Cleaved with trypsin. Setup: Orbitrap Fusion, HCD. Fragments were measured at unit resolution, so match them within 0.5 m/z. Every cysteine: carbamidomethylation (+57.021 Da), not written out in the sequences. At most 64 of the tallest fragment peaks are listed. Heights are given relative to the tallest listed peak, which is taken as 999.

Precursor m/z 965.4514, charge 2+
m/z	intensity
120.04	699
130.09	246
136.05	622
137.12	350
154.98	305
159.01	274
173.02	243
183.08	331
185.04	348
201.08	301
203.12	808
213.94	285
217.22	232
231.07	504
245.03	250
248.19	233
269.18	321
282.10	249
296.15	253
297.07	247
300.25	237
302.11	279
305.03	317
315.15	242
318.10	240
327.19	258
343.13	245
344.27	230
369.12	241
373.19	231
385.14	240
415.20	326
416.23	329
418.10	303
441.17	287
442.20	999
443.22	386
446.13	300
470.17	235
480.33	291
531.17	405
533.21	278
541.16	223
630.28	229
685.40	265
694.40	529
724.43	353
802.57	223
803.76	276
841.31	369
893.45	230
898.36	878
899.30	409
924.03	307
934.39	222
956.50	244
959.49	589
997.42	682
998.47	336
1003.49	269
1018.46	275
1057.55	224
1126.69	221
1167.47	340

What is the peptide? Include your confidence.
MVSCGLDGIVGFYDFNK[Label:13C(6)15N(2)]
Confidence: 99%

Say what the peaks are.
  154.98 y1
  269.18 y2
  416.23 y3
  531.17 y4
  694.40 y5
  841.31 y6
  898.36 y7
  997.42 y8
  1167.47 y10
  231.07 b2
  318.10 b3
  630.28 b6-18
  203.12 a2
  956.50 precursor-18(2+)
  120.04 imm(F)
  136.05 imm(Y)
  899.30 y7 iso1
  998.47 y8 iso1

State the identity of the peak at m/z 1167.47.
The peak at m/z 1167.47 comes from y10, that is, the last 10 residues (GIVGFYDFNK), charge 1+.